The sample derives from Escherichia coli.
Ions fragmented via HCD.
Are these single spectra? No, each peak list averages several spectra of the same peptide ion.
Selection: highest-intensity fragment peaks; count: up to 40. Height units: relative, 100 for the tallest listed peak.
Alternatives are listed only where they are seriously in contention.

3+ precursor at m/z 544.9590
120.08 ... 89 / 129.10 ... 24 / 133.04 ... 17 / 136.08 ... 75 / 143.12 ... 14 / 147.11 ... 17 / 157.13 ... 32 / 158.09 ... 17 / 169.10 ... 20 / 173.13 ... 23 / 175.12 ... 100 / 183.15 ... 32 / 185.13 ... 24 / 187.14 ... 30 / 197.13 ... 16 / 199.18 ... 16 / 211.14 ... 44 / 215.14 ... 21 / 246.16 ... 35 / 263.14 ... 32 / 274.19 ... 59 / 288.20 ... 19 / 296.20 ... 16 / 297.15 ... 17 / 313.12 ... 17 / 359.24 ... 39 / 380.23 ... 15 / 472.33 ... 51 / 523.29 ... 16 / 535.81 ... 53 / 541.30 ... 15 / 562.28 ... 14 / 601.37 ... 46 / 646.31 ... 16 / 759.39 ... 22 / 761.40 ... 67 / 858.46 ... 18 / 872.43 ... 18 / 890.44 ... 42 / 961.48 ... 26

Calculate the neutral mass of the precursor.
1631.855 Da, which is the difference m/z − 1.00728 multiplied by 3.

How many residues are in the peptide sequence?
15 residues in total.

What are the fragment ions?
imm. C(cam) 133.04
a2 157.13
y1-17 158.09
y1 175.12
b2 185.13
y2 246.16
y3 359.24
y4 472.33
b6-18 541.30
y5 601.37
y6 761.40
y7-18 872.43
y7 890.44
y8 961.48

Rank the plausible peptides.
LASSLSLAEC[Carbamidomethyl]ELLAR
Posterior probability: 99%

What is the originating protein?
Formamidopyrimidine-DNA glycosylase (mutM, P05523), residues 186 to 200.